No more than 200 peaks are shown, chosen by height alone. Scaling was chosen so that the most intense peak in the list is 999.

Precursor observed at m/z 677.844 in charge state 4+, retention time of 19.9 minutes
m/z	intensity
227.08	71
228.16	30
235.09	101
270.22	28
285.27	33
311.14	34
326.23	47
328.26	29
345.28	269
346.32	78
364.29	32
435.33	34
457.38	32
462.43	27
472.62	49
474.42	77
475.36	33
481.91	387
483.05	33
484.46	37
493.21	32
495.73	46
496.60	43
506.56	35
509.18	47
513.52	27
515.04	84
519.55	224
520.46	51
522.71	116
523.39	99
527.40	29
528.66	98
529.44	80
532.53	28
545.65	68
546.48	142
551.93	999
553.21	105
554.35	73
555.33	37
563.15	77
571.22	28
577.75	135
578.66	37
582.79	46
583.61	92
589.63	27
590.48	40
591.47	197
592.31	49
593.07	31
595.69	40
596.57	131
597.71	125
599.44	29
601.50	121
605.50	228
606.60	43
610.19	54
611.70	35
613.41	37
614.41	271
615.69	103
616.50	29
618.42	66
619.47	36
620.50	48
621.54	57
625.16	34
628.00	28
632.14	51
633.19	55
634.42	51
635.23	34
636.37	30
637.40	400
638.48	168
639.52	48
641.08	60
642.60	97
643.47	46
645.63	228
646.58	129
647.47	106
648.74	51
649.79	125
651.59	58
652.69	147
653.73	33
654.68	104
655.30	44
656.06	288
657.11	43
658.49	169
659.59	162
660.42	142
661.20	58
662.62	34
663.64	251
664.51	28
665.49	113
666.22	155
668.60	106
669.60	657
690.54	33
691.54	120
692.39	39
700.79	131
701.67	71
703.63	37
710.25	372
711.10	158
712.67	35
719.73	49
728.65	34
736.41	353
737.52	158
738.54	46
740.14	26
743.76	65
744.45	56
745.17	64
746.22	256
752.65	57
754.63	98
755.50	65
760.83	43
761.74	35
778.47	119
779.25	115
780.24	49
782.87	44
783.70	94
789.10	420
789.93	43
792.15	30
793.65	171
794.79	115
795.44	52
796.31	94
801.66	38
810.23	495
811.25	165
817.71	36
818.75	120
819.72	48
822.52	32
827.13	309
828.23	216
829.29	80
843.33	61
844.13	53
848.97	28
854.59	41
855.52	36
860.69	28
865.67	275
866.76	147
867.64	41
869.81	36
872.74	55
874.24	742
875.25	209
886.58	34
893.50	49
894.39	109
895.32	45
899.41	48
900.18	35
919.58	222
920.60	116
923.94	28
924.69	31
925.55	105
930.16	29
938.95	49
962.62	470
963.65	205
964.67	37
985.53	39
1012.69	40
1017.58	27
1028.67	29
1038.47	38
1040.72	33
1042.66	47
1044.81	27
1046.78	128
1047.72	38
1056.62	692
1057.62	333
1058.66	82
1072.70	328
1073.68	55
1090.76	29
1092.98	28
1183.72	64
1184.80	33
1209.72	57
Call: LNVYRGSEHPHEAQKPEVYELRG (confident, 99%)
Modified residues: none; Intensity explained: 38%; Cleavages seen: 11 of 22; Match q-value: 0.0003; Source protein: Large ribosomal subunit protein uL13 (rplM, P70974); Protein's organism: Bacillus subtilis; Order taken from the database: L1-G6, S7-E8, H11-E12, A13-Q14, P16-E17, L21-G23
Fragment matches:
mz,ion
345.28,y_3
474.42,y_4
637.40,y_5
736.41,y_6
962.62,y_8
481.91,y_8^2
1090.76,y_9
645.63,y_11^2
778.47,y_13^2
827.13,y_14^2
551.93,y_14^3
669.60,y_17^3
919.58,b_8
1056.62,b_9
810.23,b_14^2
874.24,b_15^2
1072.70,y_9-H2O
710.25,y_12^2 or b_12^2
475.36,y_4 M+1
638.48,y_5 M+1
737.52,y_6 M+1
920.60,b_8 M+1
963.65,y_8 M+1
1057.62,b_9 M+1

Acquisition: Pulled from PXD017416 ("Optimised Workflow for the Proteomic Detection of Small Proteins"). The analysed material came from Bacillus subtilis subsp. subtilis str. 168. Peptides were generated by digestion with trypsin. The experiment used CID for fragmentation. Fragments were measured at unit resolution, so match them within 0.5 m/z.